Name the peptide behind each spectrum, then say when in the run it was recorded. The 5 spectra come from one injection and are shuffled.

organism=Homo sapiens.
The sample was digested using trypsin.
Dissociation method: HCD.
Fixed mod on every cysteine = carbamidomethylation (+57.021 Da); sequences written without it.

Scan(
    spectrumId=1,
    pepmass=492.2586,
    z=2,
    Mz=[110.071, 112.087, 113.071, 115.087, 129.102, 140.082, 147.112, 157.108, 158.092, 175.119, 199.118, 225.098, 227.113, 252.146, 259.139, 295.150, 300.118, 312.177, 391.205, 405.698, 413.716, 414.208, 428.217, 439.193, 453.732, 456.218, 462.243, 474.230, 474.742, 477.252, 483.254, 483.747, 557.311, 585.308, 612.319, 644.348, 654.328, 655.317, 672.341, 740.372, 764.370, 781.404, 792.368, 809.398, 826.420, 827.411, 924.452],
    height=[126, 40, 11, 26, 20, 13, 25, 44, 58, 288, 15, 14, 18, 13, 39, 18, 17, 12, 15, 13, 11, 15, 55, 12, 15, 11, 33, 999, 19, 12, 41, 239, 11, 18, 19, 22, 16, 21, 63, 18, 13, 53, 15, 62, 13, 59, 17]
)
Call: RSQAAASHR
Assignment confidence: 99%
Annotation: 175.12: y1, 483.75: precursor-NH3 2+, 110.07: imm H, 672.34: b7, 809.40: b8, 827.41: y8, 158.09: y1-NH3, 781.40: a8, 157.11: y1-H2O, 483.25: precursor-H2O 2+, 112.09: imm R-NH3, 644.35: a7, 655.32: b7-NH3, 612.32: y6, 740.37: y7, 295.15: y2-NH3, 227.11: b2-NH3, 585.31: b6, 654.33: b7-H2O, 414.21: y8 2+, 792.37: b8-NH3, 225.10: internal SH, 405.70: y8-NH3 2+, 312.18: y2, 557.31: a6
Recorded at 4.4 min

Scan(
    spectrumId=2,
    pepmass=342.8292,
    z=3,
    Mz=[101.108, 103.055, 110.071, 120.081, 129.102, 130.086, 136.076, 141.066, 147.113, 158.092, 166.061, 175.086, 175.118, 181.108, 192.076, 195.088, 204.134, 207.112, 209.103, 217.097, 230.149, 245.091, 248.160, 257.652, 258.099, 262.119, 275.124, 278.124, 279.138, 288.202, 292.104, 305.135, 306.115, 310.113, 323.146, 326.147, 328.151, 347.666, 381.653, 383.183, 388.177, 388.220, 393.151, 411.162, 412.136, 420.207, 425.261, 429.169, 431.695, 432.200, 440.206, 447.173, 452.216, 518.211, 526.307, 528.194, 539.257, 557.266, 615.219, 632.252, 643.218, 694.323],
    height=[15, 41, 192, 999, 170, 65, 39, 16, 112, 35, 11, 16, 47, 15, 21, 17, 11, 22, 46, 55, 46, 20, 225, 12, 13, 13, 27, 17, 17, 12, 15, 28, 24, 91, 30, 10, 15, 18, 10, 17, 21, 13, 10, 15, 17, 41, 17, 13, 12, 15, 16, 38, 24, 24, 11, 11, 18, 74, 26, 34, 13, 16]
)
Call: FNAHHGDTK
Assignment confidence: 99%
Annotation: 120.08: imm F, 248.16: y2, 110.07: imm H, 129.10: y1-H2O, 147.11: y1, 310.11: internal HGD, 557.27: y5, 130.09: y1-NH3, 209.10: internal AH, 230.15: y2-H2O, 420.21: y4, 447.17: internal HHGD, 323.15: internal NAH, 275.12: internal HH, 245.09: b2-NH3, 347.67: y6 2+, 539.26: y5-H2O, 279.14: y5 2+, 383.18: y7 2+, 195.09: internal HG, 440.21: y8 2+, 694.32: y6, 411.16: internal HGDT, 181.11: internal AH-CO, 101.11: imm K, 262.12: b2, 431.70: y8-NH3 2+, 381.65: b7-NH3 2+
Recorded at 14.4 min

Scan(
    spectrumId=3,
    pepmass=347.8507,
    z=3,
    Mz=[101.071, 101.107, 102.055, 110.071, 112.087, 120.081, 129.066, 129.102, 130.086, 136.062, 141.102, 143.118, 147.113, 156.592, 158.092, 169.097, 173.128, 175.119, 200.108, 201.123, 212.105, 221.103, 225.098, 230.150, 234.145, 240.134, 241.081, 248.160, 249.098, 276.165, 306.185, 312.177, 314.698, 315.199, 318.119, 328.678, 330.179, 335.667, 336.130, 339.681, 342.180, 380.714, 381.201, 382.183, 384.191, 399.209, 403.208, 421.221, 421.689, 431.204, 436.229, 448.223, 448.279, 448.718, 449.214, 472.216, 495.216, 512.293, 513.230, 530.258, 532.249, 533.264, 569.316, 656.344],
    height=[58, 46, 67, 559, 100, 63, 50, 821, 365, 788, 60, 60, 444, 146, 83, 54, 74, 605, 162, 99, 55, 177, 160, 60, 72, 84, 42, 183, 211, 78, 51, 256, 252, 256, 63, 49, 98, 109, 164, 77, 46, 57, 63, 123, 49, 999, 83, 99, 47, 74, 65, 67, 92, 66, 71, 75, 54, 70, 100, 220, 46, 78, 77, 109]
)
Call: KQESGISHR
Assignment confidence: 99%
Annotation: 399.21: y3, 175.12: y1, 110.07: imm H, 312.18: y2, 530.26: b5, 200.11: y3 2+, 225.10: internal SH, 156.59: y2 2+, 382.18: y3-NH3, 656.34: y6, 112.09: imm R-NH3, 513.23: b5-NH3, 201.12: internal IS, 240.13: b2-NH3, 158.09: y1-NH3, 569.32: y5, 173.13: internal IS-CO, 512.29: y4, 102.06: imm E, 448.22: y8-H2O 2+, 448.72: y8-NH3 2+, 120.08: b2-H2O 2+, 381.20: y3-H2O, 101.07: imm Q, 384.19: y7-H2O 2+, 328.68: y6 2+, 101.11: a1, 342.18: precursor-NH3 3+
Recorded at 13.4 min

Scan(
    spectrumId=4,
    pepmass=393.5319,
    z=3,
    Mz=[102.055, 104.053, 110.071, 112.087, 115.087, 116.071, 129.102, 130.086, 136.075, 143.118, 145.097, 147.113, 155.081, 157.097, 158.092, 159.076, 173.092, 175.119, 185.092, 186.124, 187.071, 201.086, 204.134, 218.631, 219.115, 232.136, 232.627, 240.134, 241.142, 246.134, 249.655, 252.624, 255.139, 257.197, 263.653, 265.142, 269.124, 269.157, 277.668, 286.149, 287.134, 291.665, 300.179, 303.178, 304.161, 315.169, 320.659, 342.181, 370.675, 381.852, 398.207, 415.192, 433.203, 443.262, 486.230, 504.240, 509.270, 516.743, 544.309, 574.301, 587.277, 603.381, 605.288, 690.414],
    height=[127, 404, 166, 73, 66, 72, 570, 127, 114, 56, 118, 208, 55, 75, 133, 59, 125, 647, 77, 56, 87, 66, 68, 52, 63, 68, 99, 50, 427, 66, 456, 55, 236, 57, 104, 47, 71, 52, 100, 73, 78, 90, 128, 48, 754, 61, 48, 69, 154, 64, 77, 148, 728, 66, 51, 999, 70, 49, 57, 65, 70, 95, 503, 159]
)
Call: KKGEMTAEER
Assignment confidence: 99%
Annotation: 504.24: y4, 304.16: y2, 433.20: y3, 175.12: y1, 129.10: b2 2+, 605.29: y5, 104.05: imm M, 415.19: y3-H2O, 158.09: y1-NH3, 102.06: imm E, 173.09: internal TA, 145.10: internal TA-CO, 187.07: internal GE, 287.13: y2-NH3, 286.15: y2-H2O, 112.09: imm R-NH3, 587.28: y5-H2O, 443.26: b4, 201.09: internal AE, 574.30: b5, 159.08: internal GE-CO, 257.20: b2, 186.12: internal KG, 155.08: internal TA-H2O, 252.62: y4 2+, 486.23: y4-H2O, 516.74: y9-H2O 2+
Recorded at 15.7 min

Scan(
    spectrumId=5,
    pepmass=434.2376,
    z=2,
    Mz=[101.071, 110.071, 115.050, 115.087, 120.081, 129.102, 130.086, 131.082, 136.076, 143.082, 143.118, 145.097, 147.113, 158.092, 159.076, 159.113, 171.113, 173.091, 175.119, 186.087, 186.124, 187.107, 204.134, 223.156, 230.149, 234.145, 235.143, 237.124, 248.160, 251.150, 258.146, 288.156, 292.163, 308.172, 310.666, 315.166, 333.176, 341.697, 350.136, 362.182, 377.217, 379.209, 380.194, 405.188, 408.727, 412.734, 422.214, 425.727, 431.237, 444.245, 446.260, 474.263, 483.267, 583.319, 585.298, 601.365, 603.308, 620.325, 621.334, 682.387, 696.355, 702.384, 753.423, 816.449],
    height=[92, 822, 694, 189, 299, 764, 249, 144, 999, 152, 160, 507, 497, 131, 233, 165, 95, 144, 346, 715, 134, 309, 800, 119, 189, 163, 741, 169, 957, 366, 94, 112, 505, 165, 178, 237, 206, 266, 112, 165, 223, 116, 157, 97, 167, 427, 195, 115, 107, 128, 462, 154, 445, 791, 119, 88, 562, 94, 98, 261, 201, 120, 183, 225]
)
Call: (+43.01)-AAVHLEGK
Assignment confidence: 99%
Annotation: 110.07: imm H, 204.13: y2, 583.32: y5, 129.10: y1-H2O, 186.09: b2, 115.05: b1, 292.16: y5 2+, 147.11: y1, 446.26: y4, 251.15: internal HL, 187.11: y2-NH3, 341.70: y6 2+, 682.39: y6, 130.09: y1-NH3, 315.17: y3-H2O, 377.22: y7 2+, 333.18: y3, 422.21: b4, 753.42: y7, 308.17: internal AVH, 362.18: internal HLE-H2O, 143.12: internal AV-CO, 380.19: internal HLE, 186.12: y2-H2O, 158.09: a2, 223.16: internal HL-CO, 425.73: precursor-NH3 2+, 171.11: internal AV
Recorded at 64.0 min